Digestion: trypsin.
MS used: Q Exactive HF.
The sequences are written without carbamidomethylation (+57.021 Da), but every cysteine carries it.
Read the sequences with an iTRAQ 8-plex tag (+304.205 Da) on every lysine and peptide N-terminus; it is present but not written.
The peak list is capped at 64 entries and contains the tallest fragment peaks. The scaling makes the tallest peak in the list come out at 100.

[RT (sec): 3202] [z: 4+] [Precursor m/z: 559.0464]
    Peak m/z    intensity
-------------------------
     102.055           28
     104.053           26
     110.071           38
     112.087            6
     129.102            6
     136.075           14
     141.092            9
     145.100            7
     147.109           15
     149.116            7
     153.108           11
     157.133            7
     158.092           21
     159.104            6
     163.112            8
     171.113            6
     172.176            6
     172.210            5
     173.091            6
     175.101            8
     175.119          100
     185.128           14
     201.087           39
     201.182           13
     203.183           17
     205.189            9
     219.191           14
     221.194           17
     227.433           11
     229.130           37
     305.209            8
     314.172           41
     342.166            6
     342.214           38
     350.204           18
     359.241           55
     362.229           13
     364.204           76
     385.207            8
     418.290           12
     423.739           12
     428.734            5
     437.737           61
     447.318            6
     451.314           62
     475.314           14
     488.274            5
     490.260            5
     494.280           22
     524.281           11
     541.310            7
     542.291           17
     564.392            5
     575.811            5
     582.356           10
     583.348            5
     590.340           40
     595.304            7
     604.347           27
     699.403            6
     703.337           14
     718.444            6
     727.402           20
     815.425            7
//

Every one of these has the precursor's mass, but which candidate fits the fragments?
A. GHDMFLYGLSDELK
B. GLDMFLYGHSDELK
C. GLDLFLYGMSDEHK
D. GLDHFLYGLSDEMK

It is D, GLDHFLYGLSDEMK. Matched b and y ions by option: 3 for A, 5 for B, 4 for C and 10 for D.

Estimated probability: 99%
Ion assignments: 451.31 [y1], 582.36 [y2], 362.23 [b1], 475.31 [b2], 590.34 [b3], 727.40 [b4], 364.20 [b4++], 437.74 [b5++], 494.28 [b6++], 575.81 [b7++], 428.73 [b5-H2O++], 447.32 [a2], 699.40 [a4], 102.06 [imm. E], 104.05 [imm. M], 110.07 [imm. H], 136.08 [imm. Y], 305.21 [whole tag]